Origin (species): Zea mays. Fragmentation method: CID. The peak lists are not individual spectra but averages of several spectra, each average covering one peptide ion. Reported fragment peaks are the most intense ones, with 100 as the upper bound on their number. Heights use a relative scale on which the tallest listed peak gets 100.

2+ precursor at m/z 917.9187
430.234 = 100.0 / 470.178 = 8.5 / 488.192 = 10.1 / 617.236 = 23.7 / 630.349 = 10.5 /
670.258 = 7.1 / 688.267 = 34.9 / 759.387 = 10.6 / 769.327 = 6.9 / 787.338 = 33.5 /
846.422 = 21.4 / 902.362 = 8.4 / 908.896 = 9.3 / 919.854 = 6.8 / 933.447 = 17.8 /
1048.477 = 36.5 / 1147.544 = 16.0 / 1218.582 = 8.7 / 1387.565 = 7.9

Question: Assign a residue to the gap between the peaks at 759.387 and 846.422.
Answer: Subtraction gives 87.035, which matches the residue mass of serine (S) (87.032).

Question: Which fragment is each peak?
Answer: y(4) 430.234; b(5)-H2O 470.178; b(5) 488.192; b(6) 617.236; y(6) 630.349; b(7)-H2O 670.258; b(7) 688.267; y(7) 759.387; b(8)-H2O 769.327; b(8) 787.338; y(8) 846.422; b(9) 902.362; prec-H2O++ 908.896; y(9) 933.447; y(10) 1048.477; y(11) 1147.544; y(12) 1218.582; b(14)-H2O 1387.565

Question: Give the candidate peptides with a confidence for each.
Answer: {"ADATEEAVDSSETVPSAR": "almost certain, 99%"}

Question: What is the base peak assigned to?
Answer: m/z 430.234 = y(4); the last 4 residues (PSAR), charge 1+.